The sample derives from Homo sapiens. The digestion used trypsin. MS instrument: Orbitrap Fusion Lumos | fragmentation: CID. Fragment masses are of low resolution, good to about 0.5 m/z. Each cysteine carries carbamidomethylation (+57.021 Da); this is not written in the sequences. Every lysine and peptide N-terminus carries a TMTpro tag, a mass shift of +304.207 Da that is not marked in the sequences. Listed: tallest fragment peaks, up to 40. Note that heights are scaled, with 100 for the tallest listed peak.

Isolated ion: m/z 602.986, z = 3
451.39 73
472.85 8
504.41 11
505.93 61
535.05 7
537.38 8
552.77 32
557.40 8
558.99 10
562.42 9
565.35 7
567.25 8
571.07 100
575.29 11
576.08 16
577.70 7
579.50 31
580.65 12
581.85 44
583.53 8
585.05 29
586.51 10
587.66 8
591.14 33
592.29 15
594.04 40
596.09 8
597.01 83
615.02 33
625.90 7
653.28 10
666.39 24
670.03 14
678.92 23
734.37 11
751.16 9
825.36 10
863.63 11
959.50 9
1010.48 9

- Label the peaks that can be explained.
  451.39 = y1 +K, 579.50 = y2 +Q, 666.39 = y3 +S, 472.85 = y5^2+ +M[Oxidation]M, 537.38 = y6^2+ +E, 504.41 = b2 +QA, 734.37 = b4 +VM, 863.63 = b5 +E, 1010.48 = b6 +M[Oxidation], 505.93 = b6^2+, 615.02 = b8^2+ +MS, 586.51 = b3-17, 670.03 = b9-18^2+, 562.42 = y2-17 or b7-18^2+, 678.92 = b9^2+ or y9-18^2+, 597.01 = parent-18^3+, 580.65 = y2 isotope

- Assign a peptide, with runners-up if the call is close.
  1) QAVMEM[Oxidation]MSQK [high]